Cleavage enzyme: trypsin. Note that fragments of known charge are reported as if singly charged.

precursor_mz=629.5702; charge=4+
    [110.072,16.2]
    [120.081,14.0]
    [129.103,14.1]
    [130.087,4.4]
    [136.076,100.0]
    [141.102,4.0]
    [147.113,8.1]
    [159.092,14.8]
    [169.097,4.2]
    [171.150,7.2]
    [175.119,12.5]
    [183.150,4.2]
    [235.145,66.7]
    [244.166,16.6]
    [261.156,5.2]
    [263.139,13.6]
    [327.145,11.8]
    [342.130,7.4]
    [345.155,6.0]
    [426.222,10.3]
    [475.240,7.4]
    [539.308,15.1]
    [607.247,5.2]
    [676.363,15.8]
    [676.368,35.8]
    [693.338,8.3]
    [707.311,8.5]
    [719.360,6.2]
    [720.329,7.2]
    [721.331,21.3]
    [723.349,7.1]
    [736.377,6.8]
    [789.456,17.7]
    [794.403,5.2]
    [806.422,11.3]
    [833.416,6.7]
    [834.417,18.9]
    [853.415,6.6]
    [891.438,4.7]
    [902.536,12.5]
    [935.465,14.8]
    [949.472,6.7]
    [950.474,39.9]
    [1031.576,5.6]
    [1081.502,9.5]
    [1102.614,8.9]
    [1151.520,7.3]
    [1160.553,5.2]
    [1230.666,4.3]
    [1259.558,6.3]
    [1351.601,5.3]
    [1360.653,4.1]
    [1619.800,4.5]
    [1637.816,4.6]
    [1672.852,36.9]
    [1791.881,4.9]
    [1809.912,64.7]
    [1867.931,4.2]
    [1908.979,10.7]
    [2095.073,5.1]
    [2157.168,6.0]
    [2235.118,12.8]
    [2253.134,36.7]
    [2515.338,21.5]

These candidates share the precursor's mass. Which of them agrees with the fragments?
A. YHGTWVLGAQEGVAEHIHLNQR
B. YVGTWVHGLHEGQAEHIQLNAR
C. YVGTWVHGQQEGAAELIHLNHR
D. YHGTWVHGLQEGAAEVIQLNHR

The peptide is YVGTWVHGQQEGAAELIHLNHR (C). b and y ion matches: 1 for A, 8 for B, 15 for C and 3 for D.

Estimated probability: 0.99
Peak assignments: 110.072 (Imm-H) | 136.076 (Imm-Y) | 159.092 (Imm-W) | 175.119 (y(1)) | 235.145 (a(2)) | 263.139 (b(2)) | 327.145 (int(GTW-H2O)) | 345.155 (int(GTW)) | 426.222 (y(3)) | 539.308 (y(4)) | 676.363 (y(5)) | 789.456 (y(6)) | 902.536 (y(7)) | 1031.576 (y(8)) | 1102.614 (y(9)) | 1230.666 (y(11)) | 1672.852 (y(15)) | 1809.912 (y(16)) | 1908.979 (y(17)) | 2095.073 (y(18)) | 2235.118 (y(20)-H2O) | 2253.134 (y(20))